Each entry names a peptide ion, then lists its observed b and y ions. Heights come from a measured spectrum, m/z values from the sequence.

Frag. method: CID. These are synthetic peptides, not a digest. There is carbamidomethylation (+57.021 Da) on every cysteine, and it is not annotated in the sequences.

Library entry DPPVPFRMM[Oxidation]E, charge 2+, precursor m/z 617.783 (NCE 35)
213.09	4	b2
295.10	2	y2
310.14	14	b3
409.21	41	b4
413.68	5	y6²⁺
426.14	1	y3
470.74	6	b8²⁺
506.26	1	b5
511.74	20	y8²⁺
544.26	21	b9²⁺
560.27	26	y9²⁺
582.24	5	y4
653.33	1	b6
729.31	2	y5
809.43	2	b7
826.36	100	y6
925.43	4	y7
940.47	3	b8
1022.48	20	y8
1087.51	5	b9

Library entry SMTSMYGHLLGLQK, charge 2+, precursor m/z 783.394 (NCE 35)
275.17	6	y2
320.13	4	b3
388.26	8	y3
404.76	1	y7²⁺
407.16	3	b4
433.27	2	y8²⁺
445.28	46	y4
504.72	2	b9²⁺
514.80	4	y9²⁺
538.20	5	b5
558.36	37	y5
561.26	2	b10²⁺
580.32	12	y10²⁺
589.77	2	b11²⁺
623.83	36	y11²⁺
646.31	4	b12²⁺
671.45	33	y6
674.36	89	y12²⁺
701.26	10	b6
710.34	4	b13²⁺
739.88	10	y13²⁺
758.28	5	b7
808.50	33	y7
865.53	100	y8
895.34	17	b8
1008.43	33	b9
1028.59	95	y9
1121.51	58	b10
1159.63	22	y10
1178.53	14	b11
1246.66	20	y11
1291.62	34	b12
1347.71	16	y12
1419.68	18	b13

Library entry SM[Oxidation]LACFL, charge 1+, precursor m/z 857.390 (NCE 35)
348.16	8	b3
419.20	19	b4
439.20	22	y3
510.24	7	y4
579.23	42	b5
623.32	17	y5
726.29	100	b6
770.36	3	y6

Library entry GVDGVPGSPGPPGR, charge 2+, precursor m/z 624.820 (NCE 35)
272.12	5	b3
329.15	7	b4
411.22	7	y9²⁺
426.25	1	y4
428.21	34	b5
460.75	1	y10²⁺
489.26	1	y11²⁺
525.27	2	b6
546.78	4	y12²⁺
580.32	10	y6
582.29	2	b7
596.31	3	y13²⁺
667.35	1	y7
669.32	6	b8
724.37	1	y8
821.43	100	y9
823.39	3	b10

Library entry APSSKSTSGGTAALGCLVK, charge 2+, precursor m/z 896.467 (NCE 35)
343.16	3	b4
359.27	4	y3
402.20	3	b9²⁺
471.26	27	b5
481.23	3	b11²⁺
495.28	2	y10²⁺
519.30	6	y4
523.79	4	y11²⁺
552.27	4	b13²⁺
558.29	8	b6
576.32	27	y5
608.81	2	b14²⁺
617.83	4	y13²⁺
637.32	3	b15²⁺
659.34	13	b7
661.34	3	y14²⁺
689.40	22	y6
717.34	4	b16²⁺
725.39	19	y15²⁺
746.37	15	b8
760.44	33	y7
768.91	49	y16²⁺
773.88	6	b17²⁺
803.39	20	b9
812.42	38	y17²⁺
823.41	28	b18²⁺
831.48	31	y8
860.95	42	y18²⁺
932.52	11	y9
961.46	10	b11
989.54	17	y10
1032.50	17	b12
1046.57	41	y11
1103.53	16	b13
1133.60	43	y12
1216.62	26	b14
1234.65	43	y13
1273.64	8	b15
1321.68	100	y14
1433.67	4	b16
1449.77	7	y15
1536.81	6	y16
1546.75	6	b17
1623.84	6	y17
1645.82	6	b18

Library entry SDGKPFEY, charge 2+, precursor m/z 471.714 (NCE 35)
182.08	56	y1
203.07	18	b2
311.12	3	y2
370.68	9	y6²⁺
381.18	12	b7²⁺
388.18	4	b4
555.24	18	y4
632.30	9	b6
683.34	2	y5
740.36	47	y6
761.35	100	b7
855.39	1	y7

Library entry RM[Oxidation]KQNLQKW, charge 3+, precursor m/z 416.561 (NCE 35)
205.10	38	y1
304.14	6	b2
333.19	12	y2
394.22	6	b6²⁺
432.24	25	b3
458.25	12	b7²⁺
461.25	12	y3
522.29	100	b8²⁺
560.30	6	b4
574.33	12	y4
688.38	12	y5

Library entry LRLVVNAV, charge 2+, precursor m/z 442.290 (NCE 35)
189.12	8	y2
270.19	4	b2
303.17	12	y3
348.23	4	b6²⁺
383.75	100	b7²⁺
385.75	1	y7²⁺
402.23	10	y4
482.34	19	b4
581.41	26	b5
614.39	3	y6
695.46	17	b6
766.49	39	b7

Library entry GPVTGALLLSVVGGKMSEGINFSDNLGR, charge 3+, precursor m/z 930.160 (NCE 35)
345.22	3	y3
355.20	4	b4
412.22	2	b5
459.27	15	y4
461.72	3	y8²⁺
483.26	4	b6
518.26	1	y9²⁺
546.78	2	y10²⁺
574.29	13	y5
596.34	14	b7
654.81	6	y12²⁺
661.33	47	y6
675.41	6	b15²⁺
709.42	26	b8
720.33	3	y13²⁺
740.93	11	b16²⁺
784.38	19	y14²⁺
808.39	41	y7
812.89	55	y15²⁺
822.51	39	b9
841.40	79	y16²⁺
848.97	9	b18²⁺
877.48	34	b19²⁺
890.94	80	y17²⁺
909.54	21	b10
922.44	47	y8
940.47	10	y18²⁺
983.99	100	y19²⁺
991.04	26	b21²⁺
1008.61	9	b11
1035.52	10	y9
1040.53	81	y20²⁺
1064.58	40	b22²⁺
1092.54	38	y10
1097.07	81	y21²⁺
1107.68	20	b12
1108.09	23	b23²⁺
1153.61	53	y22²⁺
1164.70	15	b13
1165.61	15	b24²⁺
1189.13	28	y23²⁺
1217.64	75	y24²⁺
1221.59	17	y11
1222.63	15	b25²⁺
1268.17	82	y25²⁺
1279.17	19	b26²⁺
1307.68	4	b27²⁺
1308.62	24	y12
1317.70	16	y26²⁺
1349.82	7	b15
1439.66	10	y13
1480.86	6	b16
1567.75	3	y14
1696.93	3	b18